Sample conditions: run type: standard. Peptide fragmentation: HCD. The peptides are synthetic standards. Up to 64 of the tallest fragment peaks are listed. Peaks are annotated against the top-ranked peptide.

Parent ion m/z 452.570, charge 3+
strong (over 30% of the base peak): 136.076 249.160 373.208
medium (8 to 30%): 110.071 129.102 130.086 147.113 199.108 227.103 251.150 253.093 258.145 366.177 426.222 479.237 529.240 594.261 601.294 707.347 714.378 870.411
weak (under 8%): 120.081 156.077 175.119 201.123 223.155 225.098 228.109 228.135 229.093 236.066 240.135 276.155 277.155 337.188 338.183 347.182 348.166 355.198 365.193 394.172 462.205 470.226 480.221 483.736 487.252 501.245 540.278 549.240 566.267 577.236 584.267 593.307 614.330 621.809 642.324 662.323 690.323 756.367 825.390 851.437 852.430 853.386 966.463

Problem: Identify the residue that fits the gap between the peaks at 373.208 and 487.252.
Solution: It works out to 114.044, which fits asparagine (N) (residue mass 114.043).

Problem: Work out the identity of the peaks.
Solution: 136.08 immonium Y; 249.16 a2; 373.21 y3; 366.18 internal LDH; 110.07 immonium H; 253.09 internal DH; 147.11 y1; 129.10 y1-H2O; 130.09 y1-NH3; 426.22 y7²⁺; 714.38 y6; 601.29 y5; 227.10 internal PE; 479.24 internal HLNN; 258.15 y2-H2O; 199.11 internal PE-CO; 529.24 internal YLDH; 251.15 internal HL; 483.74 y8²⁺; 225.10 internal DH-CO; 487.25 y4; 277.16 b2; 642.32 b5; 480.22 internal DHLN; 276.16 y2; 966.46 y8; 851.44 y7; 614.33 a5; 223.16 internal HL-CO; 584.27 y5-NH3; 355.20 y3-H2O; 470.23 y4-NH3; 365.19 internal HLN; 540.28 y9²⁺; 852.43 b7-NH3; 229.09 internal NN; 228.14 internal LN; 621.81 y10²⁺

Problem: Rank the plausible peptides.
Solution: IYLDHLNNPEK (confidence 0.99)

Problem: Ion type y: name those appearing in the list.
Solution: y1, y2, y3, y4, y5, y6, y7, y8, y9 and y10.

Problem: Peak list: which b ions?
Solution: b2 and b5.

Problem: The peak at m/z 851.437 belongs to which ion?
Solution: m/z 851.437 is y7: the last 7 residues (HLNNPEK), charge 1+.